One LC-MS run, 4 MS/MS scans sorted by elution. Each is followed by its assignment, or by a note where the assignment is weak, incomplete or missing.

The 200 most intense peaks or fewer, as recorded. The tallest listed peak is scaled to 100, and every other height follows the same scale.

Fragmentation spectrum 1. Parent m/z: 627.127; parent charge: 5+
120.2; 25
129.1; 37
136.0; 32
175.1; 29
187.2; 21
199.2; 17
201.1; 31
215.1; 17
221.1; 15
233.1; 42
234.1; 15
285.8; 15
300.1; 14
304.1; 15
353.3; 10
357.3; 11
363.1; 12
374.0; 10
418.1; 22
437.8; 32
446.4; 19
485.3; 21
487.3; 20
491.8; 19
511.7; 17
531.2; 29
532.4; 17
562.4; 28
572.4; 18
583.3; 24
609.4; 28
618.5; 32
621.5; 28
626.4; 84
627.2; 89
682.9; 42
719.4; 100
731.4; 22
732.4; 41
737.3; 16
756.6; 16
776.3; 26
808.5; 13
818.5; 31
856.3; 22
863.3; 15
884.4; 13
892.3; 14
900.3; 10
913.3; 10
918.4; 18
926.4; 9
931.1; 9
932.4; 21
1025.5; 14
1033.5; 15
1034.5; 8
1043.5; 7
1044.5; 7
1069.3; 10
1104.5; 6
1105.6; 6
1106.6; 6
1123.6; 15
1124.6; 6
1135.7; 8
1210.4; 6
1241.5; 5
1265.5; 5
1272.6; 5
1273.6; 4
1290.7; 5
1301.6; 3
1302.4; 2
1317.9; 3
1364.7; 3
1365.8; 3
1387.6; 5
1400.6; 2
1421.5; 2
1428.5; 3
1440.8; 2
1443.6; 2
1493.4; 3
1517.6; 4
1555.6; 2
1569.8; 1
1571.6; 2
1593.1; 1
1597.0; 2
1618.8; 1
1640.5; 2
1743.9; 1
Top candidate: FIDDPRHIEIQVLADKHGNALW(diox)LNER (strong, 85%)
PTMs: dioxidation on W22; Bond coverage: 12 of 25; Protein: Propionyl-CoA carboxylase alpha chain, mitochondrial (pcca.L, A0A1L8HH71)
Marked peaks: 120.2 [immonium F], 175.1 [y(1)], 233.1 [a(2)], 304.1 [y(2)], 418.1 [y(3)], 531.2 [y(4)], 562.4 [b(9)^2+], 621.5 [y(10)^2+], 682.9 [b(11)^2+], 731.4 [y(5)-H2O], 732.4 [b(12)^2+], 863.3 [b(7)-H2O], 884.4 [y(15)^2+], 1043.5 [b(18)^2+], 1104.5 [y(9)], 1106.6 [b(9)-NH3], 1123.6 [b(9)], 1124.6 [b(9) iso1], 1135.7 [b(20)^2+], 1241.5 [y(10)], 1272.6 [y(21)^2+], 1301.6 [b(22)^2+], 1364.7 [b(11)], 1365.8 [b(11) iso1]

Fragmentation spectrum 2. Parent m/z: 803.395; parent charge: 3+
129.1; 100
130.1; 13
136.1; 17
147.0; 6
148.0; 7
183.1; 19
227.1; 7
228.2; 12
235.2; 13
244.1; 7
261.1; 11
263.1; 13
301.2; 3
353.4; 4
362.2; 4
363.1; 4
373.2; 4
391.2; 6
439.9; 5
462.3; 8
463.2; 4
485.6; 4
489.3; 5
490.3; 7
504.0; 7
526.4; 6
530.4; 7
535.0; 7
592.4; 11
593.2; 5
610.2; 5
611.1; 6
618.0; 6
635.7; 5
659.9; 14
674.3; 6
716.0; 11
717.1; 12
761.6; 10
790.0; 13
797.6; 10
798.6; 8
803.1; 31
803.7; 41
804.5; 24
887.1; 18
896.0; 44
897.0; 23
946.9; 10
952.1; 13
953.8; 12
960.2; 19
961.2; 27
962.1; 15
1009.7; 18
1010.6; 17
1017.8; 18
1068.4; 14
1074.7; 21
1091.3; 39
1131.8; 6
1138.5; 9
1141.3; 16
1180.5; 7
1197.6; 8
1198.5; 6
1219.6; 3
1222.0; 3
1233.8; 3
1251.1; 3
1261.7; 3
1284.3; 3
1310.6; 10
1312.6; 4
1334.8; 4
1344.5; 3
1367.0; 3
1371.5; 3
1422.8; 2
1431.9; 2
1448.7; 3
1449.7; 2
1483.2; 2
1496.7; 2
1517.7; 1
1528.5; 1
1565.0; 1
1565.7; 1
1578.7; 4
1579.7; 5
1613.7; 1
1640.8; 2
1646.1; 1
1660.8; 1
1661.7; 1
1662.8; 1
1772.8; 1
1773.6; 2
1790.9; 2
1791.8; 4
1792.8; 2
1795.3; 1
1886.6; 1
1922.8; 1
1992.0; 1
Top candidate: KVYVKPDMHLEGEDLLLEIE + a calcium ion in place of two protons (+37.947 Da) (site open) (strong, 90%)
Protein: Pyruvate carboxylase (LOC108715122, A0A1L8GCZ4)
Marked peaks: 136.1 [immonium Y], 148.0 [y(1)], 228.2 [b(2)], 261.1 [y(2)], 363.1 [a(3)], 373.2 [b(3)-H2O], 391.2 [b(3)], 462.3 [a(4)], 490.3 [b(4)], 790.0 [y(13)^2+], 797.6 [precursor-H2O^3+], 887.1 [y(15)-H2O^2+], 896.0 [y(15)^2+], 953.8 [b(16)^2+], 960.2 [y(16)^2+], 1009.7 [y(17)^2+], 1068.4 [y(9)], 1074.7 [b(18)^2+], 1091.3 [y(18)^2+], 1197.6 [y(10)], 1198.5 [y(10) iso1], 1310.6 [y(11)], 1578.7 [y(13)]

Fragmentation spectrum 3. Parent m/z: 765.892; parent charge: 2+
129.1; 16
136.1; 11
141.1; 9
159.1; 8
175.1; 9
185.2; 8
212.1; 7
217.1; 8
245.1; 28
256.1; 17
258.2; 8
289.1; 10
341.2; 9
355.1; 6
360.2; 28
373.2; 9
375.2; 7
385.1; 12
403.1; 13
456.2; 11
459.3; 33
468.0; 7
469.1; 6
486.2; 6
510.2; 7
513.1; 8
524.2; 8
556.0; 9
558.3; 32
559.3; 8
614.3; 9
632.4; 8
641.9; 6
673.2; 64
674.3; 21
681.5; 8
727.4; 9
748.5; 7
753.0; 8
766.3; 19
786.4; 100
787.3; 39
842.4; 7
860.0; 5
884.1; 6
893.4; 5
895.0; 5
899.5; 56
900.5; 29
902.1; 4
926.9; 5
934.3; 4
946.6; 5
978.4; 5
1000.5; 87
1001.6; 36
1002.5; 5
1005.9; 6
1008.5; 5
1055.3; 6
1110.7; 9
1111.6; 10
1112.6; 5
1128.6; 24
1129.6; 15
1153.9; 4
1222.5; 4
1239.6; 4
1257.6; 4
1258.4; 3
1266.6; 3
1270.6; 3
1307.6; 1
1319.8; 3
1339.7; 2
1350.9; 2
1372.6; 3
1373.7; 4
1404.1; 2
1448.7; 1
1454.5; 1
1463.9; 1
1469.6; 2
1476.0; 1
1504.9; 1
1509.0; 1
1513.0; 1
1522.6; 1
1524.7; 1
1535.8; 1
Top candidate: GTDEQTIIDVVANR (very strong, 99%)
PTMs: none; Bond coverage: 12 of 13; Protein: Annexin (anxa7.L, Q6DCF9); Cleavage: one end was not made by the enzyme
Marked peaks: 141.1 [b(2)-H2O], 159.1 [b(2)], 175.1 [y(1)], 256.1 [b(3)-H2O], 289.1 [y(2)], 360.2 [y(3)], 375.2 [a(4)], 385.1 [b(4)-H2O], 403.1 [b(4)], 459.3 [y(4)], 513.1 [b(5)-H2O], 556.0 [y(10)-H2O^2+], 558.3 [y(5)], 559.3 [y(5) iso1], 614.3 [b(6)-H2O], 632.4 [b(6)], 673.2 [y(6)], 674.3 [y(6) iso1], 727.4 [b(7)-H2O], 786.4 [y(7)], 787.3 [y(7) iso1], 899.5 [y(8)], 900.5 [y(8) iso1], 1000.5 [y(9)], 1001.6 [y(9) iso1], 1111.6 [y(10)-NH3], 1112.6 [y(10)-NH3 iso1], 1128.6 [y(10)], 1129.6 [y(10) iso1], 1239.6 [y(11)-H2O], 1257.6 [y(11)], 1258.4 [y(11) iso1], 1372.6 [y(12)]

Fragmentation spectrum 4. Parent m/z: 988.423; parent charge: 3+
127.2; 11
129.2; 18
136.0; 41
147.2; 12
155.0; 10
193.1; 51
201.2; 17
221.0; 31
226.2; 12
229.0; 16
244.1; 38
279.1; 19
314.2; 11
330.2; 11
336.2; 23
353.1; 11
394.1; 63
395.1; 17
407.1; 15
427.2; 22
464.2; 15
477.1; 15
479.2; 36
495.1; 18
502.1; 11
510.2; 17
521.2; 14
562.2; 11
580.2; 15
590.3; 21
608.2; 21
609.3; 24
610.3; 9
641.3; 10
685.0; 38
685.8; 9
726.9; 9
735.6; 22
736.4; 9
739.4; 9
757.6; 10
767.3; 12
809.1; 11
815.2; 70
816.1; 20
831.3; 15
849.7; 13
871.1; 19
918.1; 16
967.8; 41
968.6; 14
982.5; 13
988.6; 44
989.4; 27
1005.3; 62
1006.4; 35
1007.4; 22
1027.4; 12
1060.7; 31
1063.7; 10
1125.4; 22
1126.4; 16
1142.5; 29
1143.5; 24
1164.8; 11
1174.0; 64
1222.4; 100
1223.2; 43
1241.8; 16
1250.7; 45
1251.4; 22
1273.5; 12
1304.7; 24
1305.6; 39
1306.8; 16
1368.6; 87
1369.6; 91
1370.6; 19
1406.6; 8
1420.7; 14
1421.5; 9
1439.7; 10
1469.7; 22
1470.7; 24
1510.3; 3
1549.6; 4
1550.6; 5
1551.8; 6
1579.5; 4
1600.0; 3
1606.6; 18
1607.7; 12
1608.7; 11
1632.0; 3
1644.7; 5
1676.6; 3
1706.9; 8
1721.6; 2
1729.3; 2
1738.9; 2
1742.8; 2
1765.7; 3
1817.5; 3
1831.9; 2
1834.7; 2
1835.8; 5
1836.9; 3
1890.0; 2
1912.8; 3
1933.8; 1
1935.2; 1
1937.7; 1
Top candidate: GYDQGPPESVVEVGEFM(ox)HPCED(-h2o)DVVCK (very weak, 30%); alternatively GYDQGPPESVVEVGEFM(ox)HPCEDD(-h2o)VVCK (very weak, 30%); alternatively GYDQGPPESVVEVGEFM(ox)HPCE(-h2o)DDVVCK (very weak, 15%)
Marked peaks (first sequence): 129.2 [y(1)-H2O], 136.0 [immonium Y], 147.2 [y(1)], 193.1 [a(2)], 221.0 [b(2)], 336.2 [b(3)], 464.2 [b(4)], 521.2 [b(5)], 590.3 [a(6)], 815.2 [y(22)^3+], 918.1 [y(16)^2+], 967.8 [y(17)^2+], 982.5 [precursor-H2O^3+], 1027.4 [b(19)-H2O^2+], 1060.7 [y(19)^2+], 1125.4 [y(20)^2+], 1174.0 [y(21)^2+], 1222.4 [y(22)^2+], 1250.7 [y(23)^2+], 1273.5 [y(11)], 1305.6 [y(24)-H2O^2+], 1420.7 [y(12)], 1549.6 [y(13)], 1606.6 [y(14)], 1607.7 [y(14) iso1], 1834.7 [y(16)], 1933.8 [y(17)]

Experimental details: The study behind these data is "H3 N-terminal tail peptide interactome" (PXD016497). Species of origin: Xenopus laevis. Recorded for this sample: material: egg extract; extract: biotinylated H3.3 N-terminal tail peptide pull-down, streptavidin beads. Proteins were cut into peptides with trypsin. Acquired on Orbitrap Fusion with HCD. Low-resolution MS/MS; allow 0.5 m/z on fragment masses.